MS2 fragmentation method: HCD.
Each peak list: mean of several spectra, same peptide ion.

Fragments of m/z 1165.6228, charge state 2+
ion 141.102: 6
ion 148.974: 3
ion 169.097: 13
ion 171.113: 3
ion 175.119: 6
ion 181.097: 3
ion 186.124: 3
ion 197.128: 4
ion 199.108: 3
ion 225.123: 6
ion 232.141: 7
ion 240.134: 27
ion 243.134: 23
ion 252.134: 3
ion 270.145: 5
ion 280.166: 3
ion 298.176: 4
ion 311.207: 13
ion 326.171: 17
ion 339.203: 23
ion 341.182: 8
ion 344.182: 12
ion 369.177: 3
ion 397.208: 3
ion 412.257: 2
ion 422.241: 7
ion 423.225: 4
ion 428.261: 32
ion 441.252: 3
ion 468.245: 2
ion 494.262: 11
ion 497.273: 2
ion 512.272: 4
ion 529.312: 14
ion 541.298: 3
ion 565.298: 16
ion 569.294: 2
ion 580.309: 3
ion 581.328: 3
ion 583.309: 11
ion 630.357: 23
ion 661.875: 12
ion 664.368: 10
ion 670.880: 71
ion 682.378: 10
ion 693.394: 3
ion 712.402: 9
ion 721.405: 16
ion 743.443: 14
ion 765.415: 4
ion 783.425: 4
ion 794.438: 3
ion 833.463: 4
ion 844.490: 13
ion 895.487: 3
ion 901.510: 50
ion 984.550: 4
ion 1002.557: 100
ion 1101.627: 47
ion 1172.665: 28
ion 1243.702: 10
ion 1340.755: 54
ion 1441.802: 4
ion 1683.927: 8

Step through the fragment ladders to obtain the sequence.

Charge 2+ and m/z 1165.6228 put the neutral mass of the precursor at 2329.231 Da.

y series (read from the C-terminus; start 19.018, water plus a proton):
y1 175.119: +156.101 = R
y2 232.141: +57.022 = G
y4 428.261: +196.120 = maybe P + V; order not shown
y5 529.312: +101.051 = T
y6 630.357: +101.045 = T
y7 743.443: +113.086 = L/I
y8 844.490: +101.047 = T
y9 901.510: +57.020 = G
y10 1002.557: +101.047 = T
y11 1101.627: +99.070 = V
y12 1172.665: +71.038 = A
y13 1243.702: +71.037 = A
y14 1340.755: +97.053 = P
y15 1441.802: +101.047 = T
y17 1683.927: +242.125 = maybe E + L/I, or K + N; order not shown
Last y -> MH+ (whole peptide): 646.31 = an unresolved gap

With a proton (1.007) as the starting point, the b ladder from the N-terminus reads:
b2 243.134: +242.127 = maybe E + L/I, or K + N; order not shown
b3 344.182: +101.048 = T

b 344.182 plus y 1683.927 differs from the neutral mass plus two protons by 303.14 = maybe M(+15.99) + R; order not shown

That gives [242.127]T[303.14][242.125]TPAAVTGTLTT[196.120]GR; these steps do not settle the rest. Leu and Ile weigh the same, so both are written L.

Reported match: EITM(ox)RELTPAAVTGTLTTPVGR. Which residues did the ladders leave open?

- EI: calculated 242.127, observed 242.127
- M(ox)R: calculated 303.137, observed 303.14
- EL: calculated 242.127, observed 242.125
- PV: calculated 196.121, observed 196.120
Total: 2329.231 Da calculated, 2329.231 Da from the precursor.

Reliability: near certain, 99%
Ion assignments: [(141.10, "internal PA-28"), (169.10, "internal PA"), (171.11, "internal AV"), (175.12, "y1"), (181.10, "internal TP-18"), (197.13, "internal PV"), (199.11, "internal TP"), (225.12, "b2-18"), (232.14, "y2"), (240.13, "internal PAA"), (243.13, "b2"), (252.13, "internal TPA-18"), (270.15, "internal TPA"), (280.17, "internal TPV-18"), (298.18, "internal TPV"), (326.17, "b3-18"), (339.20, "internal PAAV"), (341.18, "internal TPAA"), (344.18, "b3"), (428.26, "y4"), (497.27, "internal PAAVTG"), (529.31, "y5"), (630.36, "y6"), (661.88, "y14-18^2"), (670.88, "y14^2"), (712.40, "y15-18^2"), (721.41, "y15^2"), (743.44, "y7"), (833.46, "y17-18^2"), (844.49, "y8"), (901.51, "y9"), (984.55, "y10-18"), (1002.56, "y10"), (1101.63, "y11"), (1172.67, "y12"), (1243.70, "y13"), (1340.76, "y14"), (1441.80, "y15"), (1683.93, "y17")]